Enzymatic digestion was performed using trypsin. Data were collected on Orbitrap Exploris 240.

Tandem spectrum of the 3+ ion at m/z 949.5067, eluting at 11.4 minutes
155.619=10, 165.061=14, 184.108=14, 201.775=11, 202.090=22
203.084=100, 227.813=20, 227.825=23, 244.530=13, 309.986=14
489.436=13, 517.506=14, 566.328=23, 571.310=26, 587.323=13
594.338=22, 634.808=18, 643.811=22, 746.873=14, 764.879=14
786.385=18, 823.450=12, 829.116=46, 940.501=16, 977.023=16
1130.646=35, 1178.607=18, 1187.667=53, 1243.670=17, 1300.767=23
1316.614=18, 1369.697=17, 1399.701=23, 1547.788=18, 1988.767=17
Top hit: AGLSDPNRPSGSFLFLGPTGVGKTELTK
Reliability: tentative, 60%
Alternatives: none found
Observed mass: 2845.498 Da
Ions assigned:
155.619=10 = ?, 165.061=14 = ?, 184.108=14 = ?, 201.775=11 = ?, 202.090=22 = ?
203.084=100 = ?, 227.813=20 = ?, 227.825=23 = ?, 244.530=13 = ?, 309.986=14 = ?
489.436=13 = ?, 517.506=14 = ?, 566.328=23 = ?, 571.310=26 = ?, 587.323=13 = ?
594.338=22 = y12^2+, 634.808=18 = b13-18^2+, 643.811=22 = b13^2+, 746.873=14 = ?, 764.879=14 = b15-18^2+
786.385=18 = ?, 823.450=12 = ?, 829.116=46 = ?, 940.501=16 = ?, 977.023=16 = ?
1130.646=35 = y11, 1178.607=18 = ?, 1187.667=53 = y12, 1243.670=17 = ?, 1300.767=23 = ?
1316.614=18 = ?, 1369.697=17 = ?, 1399.701=23 = b14, 1547.788=18 = ?, 1988.767=17 = ?